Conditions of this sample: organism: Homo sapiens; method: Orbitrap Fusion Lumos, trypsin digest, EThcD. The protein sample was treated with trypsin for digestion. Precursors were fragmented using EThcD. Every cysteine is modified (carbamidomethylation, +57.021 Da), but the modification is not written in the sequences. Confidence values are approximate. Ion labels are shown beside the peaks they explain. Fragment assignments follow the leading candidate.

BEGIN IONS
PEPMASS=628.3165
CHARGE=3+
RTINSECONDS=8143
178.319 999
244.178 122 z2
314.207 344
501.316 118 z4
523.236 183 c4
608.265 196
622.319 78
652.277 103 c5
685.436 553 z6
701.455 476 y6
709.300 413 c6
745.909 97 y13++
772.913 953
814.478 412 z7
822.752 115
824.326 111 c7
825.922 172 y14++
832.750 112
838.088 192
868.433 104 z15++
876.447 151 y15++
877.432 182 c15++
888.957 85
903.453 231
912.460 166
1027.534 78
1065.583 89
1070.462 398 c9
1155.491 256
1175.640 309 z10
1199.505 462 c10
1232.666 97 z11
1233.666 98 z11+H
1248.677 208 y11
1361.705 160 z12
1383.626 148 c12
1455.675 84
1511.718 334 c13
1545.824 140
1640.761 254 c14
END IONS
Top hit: MTCIEGDVFEALKELK, 99%
Mods: only the fixed ones
Backbone bonds with an ion: 13 of 15